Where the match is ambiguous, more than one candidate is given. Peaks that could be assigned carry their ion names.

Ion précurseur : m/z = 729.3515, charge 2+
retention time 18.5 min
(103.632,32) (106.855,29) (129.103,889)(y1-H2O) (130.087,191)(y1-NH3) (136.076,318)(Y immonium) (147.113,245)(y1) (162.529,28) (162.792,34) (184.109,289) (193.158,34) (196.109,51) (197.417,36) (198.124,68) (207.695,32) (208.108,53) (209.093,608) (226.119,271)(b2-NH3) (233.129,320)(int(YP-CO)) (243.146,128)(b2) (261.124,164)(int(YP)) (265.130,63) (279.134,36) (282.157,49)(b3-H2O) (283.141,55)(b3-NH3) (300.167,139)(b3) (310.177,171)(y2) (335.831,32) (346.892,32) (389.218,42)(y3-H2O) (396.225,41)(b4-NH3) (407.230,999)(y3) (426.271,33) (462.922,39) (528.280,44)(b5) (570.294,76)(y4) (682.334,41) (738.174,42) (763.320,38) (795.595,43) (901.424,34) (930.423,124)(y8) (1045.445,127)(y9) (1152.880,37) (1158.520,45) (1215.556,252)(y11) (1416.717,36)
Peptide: NKGIDSDASYPYK
P(correct): 0.99
Molecular formula: C64H96N16O23; Calculated monoisotopic mass: 1456.6834 Da; Source protein: Cathepsin S (CTSS, P25774); Species: Homo sapiens; Precursor neutral mass: 1456.688 Da

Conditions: Derived from Homo sapiens. The sample: strain: EBV-transformed B-lymphoblastoid cell line; material: cells; medium: RPMI with 10% fetal calf serum; extract: HLA-DQ bound peptides, anti-DQ affinity purification and acid elution; method: nano-LC C18, Q Exactive data-dependent acquisition, positive mode. For these spectra the fragmentation method was HCD.